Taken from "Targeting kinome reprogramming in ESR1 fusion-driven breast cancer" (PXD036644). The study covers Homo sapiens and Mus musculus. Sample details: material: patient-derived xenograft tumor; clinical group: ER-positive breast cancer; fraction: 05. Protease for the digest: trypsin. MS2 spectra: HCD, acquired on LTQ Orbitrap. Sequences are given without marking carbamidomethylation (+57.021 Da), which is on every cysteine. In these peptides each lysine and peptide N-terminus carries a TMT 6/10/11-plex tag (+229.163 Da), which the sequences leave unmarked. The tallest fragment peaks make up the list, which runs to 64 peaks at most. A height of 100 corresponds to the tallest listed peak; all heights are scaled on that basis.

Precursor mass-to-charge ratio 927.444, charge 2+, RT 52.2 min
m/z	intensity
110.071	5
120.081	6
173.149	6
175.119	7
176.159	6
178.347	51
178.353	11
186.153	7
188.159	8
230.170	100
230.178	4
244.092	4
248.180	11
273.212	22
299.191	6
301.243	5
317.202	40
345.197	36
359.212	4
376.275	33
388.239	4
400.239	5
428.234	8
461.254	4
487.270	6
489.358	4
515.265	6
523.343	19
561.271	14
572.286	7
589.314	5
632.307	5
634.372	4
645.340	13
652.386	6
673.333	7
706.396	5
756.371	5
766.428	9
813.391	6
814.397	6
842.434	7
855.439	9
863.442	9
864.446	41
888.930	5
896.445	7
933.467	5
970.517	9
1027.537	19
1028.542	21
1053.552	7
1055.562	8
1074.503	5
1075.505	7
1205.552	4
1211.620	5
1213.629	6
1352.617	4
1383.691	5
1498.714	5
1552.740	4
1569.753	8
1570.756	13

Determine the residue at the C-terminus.
Lysine [K].

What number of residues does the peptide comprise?
12 residues.

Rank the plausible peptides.
DM[+15.9949]SGTM[+15.9949]GFNEFK
ID confidence: 0.99

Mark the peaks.
120.081 [Imm-F]; 230.170 [whole tag]; 317.202 [a1]; 345.197 [b1]; 376.275 [y1]; 428.234 [b2-CH4SO]; 515.265 [b3-CH4SO]; 523.343 [y2]; 572.286 [b4-CH4SO]; 634.372 [y3-H2O]; 652.386 [y3]; 673.333 [b5-CH4SO]; 766.428 [y4]; 970.517 [y6]; 1053.552 [y7-CH4SO]; 1211.620 [y9-CH4SO]

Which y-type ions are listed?
y1, y2, y3, y4 and y6.

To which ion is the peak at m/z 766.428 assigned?
The peak at m/z 766.428 is the ion y4, which here means the last 4 residues (NEFK), charge 1+.